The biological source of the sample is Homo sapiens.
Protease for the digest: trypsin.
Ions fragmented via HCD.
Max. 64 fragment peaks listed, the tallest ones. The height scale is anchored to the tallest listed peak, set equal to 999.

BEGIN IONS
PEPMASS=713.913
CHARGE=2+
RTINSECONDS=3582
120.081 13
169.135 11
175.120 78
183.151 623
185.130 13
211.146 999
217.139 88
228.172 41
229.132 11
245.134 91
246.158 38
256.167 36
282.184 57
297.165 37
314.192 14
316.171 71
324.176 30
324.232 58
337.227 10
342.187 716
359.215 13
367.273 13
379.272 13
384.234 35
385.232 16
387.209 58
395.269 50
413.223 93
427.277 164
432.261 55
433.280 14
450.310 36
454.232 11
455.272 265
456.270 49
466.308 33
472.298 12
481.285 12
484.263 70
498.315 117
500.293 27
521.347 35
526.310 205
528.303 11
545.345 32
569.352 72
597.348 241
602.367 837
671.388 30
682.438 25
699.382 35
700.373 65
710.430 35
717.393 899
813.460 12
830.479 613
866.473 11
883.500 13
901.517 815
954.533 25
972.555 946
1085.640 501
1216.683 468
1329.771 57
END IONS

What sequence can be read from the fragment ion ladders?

The precursor's neutral mass is 1425.811 Da, given m/z 713.913 and charge 2+.

y ladder from the C-terminus, baseline water + proton = 19.018:
y1 175.120: +156.102 = R
y2 246.158: +71.038 = A
y4 432.261: +186.103 = possibly S + V (order not shown)
y5 545.345: +113.084 = L/I
y6 602.367: +57.022 = G
y7 717.393: +115.026 = a gap consistent with D
y8 830.479: +113.086 = L/I
y9 901.517: +71.038 = A
y10 972.555: +71.038 = A
y11 1085.640: +113.085 = L/I
y12 1216.683: +131.043 = M
y13 1329.771: +113.088 = L/I
Delta (MH+ - last y): 97.05 = P

The b ladder begins at 1.007 (a proton) and is read from the N-terminus:
b2 211.146: +210.139 = possibly L/I + P (order not shown)
b3 342.187: +131.041 = M
b4 455.272: +113.085 = L/I
b5 526.310: +71.038 = A
b6 597.348: +71.038 = A
b7 710.430: +113.082 = L/I

Result: PLMLAAL(115.026 Da)GL(186.103 Da)AR, incomplete where a mass is shown. L = Leu or Ile.

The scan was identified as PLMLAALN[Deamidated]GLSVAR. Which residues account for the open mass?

115.026: N[Deamidated], 115.027 by calculation
186.103: SV, 186.100 by calculation
Peptide mass: 1425.801 Da (calculated).

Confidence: very high, 99%
Fragment assignments: 175.12 (y1) | 183.15 (a2) | 185.13 (int. LA) | 211.15 (b2) | 217.14 (int. LM-CO) | 229.13 (y2-NH3) | 245.13 (int. LM) | 246.16 (y2) | 256.17 (int. LAA) | 314.19 (a3) | 316.17 (int. MLA) | 324.18 (b3-H2O) | 342.19 (b3) | 387.21 (int. MLAA) | 427.28 (a4) | 432.26 (y4) | 455.27 (b4) | 498.32 (a5) | 526.31 (b5) | 545.35 (y5) | 569.35 (a6) | 597.35 (b6) | 602.37 (y6) | 682.44 (a7) | 699.38 (y7-H2O) | 700.37 (y7-NH3) | 710.43 (b7) | 717.39 (y7) | 813.46 (y8-NH3) | 830.48 (y8) | 883.50 (y9-H2O) | 901.52 (y9) | 972.56 (y10) | 1085.64 (y11) | 1216.68 (y12) | 1329.77 (y13)